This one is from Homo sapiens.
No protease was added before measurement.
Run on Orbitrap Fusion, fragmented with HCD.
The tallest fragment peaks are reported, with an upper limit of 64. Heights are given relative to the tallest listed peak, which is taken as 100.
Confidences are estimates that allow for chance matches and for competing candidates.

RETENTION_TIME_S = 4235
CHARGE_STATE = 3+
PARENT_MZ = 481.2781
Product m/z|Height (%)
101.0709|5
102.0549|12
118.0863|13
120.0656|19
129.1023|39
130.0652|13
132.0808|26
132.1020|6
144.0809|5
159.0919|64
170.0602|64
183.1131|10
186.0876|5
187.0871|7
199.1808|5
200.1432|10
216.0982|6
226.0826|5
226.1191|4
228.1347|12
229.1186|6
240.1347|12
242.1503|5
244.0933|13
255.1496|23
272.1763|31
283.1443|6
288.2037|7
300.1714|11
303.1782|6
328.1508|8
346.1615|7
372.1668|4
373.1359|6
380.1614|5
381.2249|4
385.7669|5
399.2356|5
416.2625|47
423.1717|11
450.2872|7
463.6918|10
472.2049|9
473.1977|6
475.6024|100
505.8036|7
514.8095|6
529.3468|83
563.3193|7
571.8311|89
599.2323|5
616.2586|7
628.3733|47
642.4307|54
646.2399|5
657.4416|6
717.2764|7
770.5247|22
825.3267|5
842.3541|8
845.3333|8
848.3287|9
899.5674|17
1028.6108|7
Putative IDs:
* WLNEEKIIQRL (prob. 99%)
Monoisotopic mass: 1440.8089 Da
Error: +2.5 ppm
Share of listed intensity explained: 63%
Cleavages seen: 10 of 10
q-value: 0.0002
From protein: Serine/threonine-protein phosphatase 6 regulatory subunit 3 (PPP6R3, Q5H9R7)
Taxon: Homo sapiens
Observed mass: 1440.812 Da
Peak assignments:
475.6024,precursor-NH3+++
571.8311,y9++
529.3468,y4
159.0919,imm W
642.4307,y5
628.3733,y10++
416.2625,y3
272.1763,a2
770.5247,y6
899.5674,y7
244.0933,internal NE
228.1347,internal LN
102.0549,imm E
300.1714,b2
450.2872,y7++
1028.6108,y8
563.3193,y9-NH3++
288.2037,y2
505.8036,y8-H2O++
514.8095,y8++
216.0982,internal NE-CO
373.1359,internal NEE
132.1020,y1
101.0709,imm Q
226.0826,internal NE-H2O
385.7669,y6++
242.1503,internal IQ
399.2356,y3-NH3